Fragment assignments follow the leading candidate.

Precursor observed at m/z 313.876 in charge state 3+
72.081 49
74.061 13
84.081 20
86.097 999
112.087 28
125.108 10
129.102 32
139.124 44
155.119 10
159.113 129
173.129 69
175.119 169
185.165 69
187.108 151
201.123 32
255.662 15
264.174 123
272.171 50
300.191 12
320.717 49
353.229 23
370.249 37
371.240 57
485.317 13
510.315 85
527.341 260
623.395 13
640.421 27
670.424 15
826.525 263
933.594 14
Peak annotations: y1 175.119, y4 527.341, y4²⁺ 264.174, y5 640.421, y5²⁺ 320.717, y6²⁺ 370.249, y7 826.525, b2 201.123, b3 300.191, y4-NH3 510.315, y4-NH3²⁺ 255.662, y5-NH3 623.395, a2 173.129, internal-SV-CO 159.113, internal-SV 187.108, internal-PVR 353.229, V immonium 72.081, L/I immonium 86.097, R-NH3 immonium 112.087
Leading candidate: LSVIPVRR, 0.99
Modifications: none
Formula: C42H78N14O10
Share of listed intensity explained: 88%
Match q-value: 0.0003
Neutral mass: 938.606 Da
Residues whose order the peaks leave open: P5-R7

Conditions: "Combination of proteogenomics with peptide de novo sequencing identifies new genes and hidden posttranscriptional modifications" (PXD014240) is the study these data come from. The biological material was derived from Sordaria macrospora. The sample: strain: R19027 (wild type); genotype: wild type; genome: PRJNA391581; material: mycelium; time: 7 days; medium: BMM liquid medium; method: trypsin digestion, pH 8. Proteolysis: trypsin.